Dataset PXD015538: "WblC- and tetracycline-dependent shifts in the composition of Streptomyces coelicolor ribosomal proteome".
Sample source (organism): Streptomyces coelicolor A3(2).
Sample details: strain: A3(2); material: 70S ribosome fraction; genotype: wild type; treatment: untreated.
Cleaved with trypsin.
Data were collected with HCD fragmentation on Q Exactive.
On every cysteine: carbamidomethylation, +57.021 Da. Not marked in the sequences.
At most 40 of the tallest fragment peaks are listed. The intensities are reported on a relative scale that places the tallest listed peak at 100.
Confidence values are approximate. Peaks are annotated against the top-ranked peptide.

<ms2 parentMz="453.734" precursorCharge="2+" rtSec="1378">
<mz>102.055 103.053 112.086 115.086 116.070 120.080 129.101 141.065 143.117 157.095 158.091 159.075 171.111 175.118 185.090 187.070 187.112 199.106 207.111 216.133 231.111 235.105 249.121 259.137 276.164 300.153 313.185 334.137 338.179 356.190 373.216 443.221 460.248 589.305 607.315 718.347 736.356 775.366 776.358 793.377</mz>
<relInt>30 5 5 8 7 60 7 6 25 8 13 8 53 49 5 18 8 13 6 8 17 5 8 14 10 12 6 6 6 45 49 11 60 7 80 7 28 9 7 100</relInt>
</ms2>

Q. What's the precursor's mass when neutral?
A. The expression (m/z − 1.00728) × 2 evaluates to 905.453 Da.

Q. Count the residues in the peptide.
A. Length: 8 residues.

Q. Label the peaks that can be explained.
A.
793.38 y7
607.32 y5
120.08 imm. F
460.25 y4
171.11 b2
373.22 y3
175.12 y1
356.19 y3-NH3
102.06 imm. E
736.36 y6
143.12 a2
187.07 int. GE
259.14 y2-NH3
158.09 y1-NH3
199.11 int. PT
300.15 b3
443.22 y4-NH3
276.16 y2
775.37 y7-H2O
157.10 int. SP-CO
159.08 int. GE-CO
589.31 y5-H2O
776.36 y7-NH3
718.35 y6-H2O
207.11 int. FS-CO
334.14 int. GEF
112.09 imm. R-NH3
185.09 int. SP
235.11 int. FS

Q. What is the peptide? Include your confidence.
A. LGEFSPTR 99%

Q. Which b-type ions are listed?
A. b2 and b3.